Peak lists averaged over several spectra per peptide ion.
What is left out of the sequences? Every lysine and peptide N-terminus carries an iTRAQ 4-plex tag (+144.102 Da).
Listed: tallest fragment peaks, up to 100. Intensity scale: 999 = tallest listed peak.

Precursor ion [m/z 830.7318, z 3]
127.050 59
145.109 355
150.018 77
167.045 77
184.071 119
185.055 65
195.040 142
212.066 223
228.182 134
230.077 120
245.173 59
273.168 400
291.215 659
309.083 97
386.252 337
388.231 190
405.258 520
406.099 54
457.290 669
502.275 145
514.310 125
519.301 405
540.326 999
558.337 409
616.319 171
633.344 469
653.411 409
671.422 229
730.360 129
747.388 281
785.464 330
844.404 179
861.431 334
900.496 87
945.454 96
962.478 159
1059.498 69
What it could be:
* QIATLNNGNDDNNTNNNNNK (confidence 0.99)
PTMs: only the fixed ones; Formula: C92[13C]6H160N34[15N]2O40; Explained intensity: 87%; Bonds covered: 13 of 19
Matched peaks:
145.11: tag ion
230.08: int. ND
245.17: a1
273.17: b1
291.22: y1
386.25: b2
388.23: y2-NH3
405.26: y2
457.29: b3
502.28: y3-NH3
519.30: y3
540.33: b4-H2O
558.34: b4
616.32: y4-NH3
633.34: y4
653.41: b5-H2O
671.42: b5
730.36: y5-NH3
747.39: y5
785.46: b6
844.40: y6-NH3
861.43: y6
945.45: y7-NH3
962.48: y7
1059.50: y8-NH3

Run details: organism=Plasmodium falciparum. Peptides were fragmented with HCD.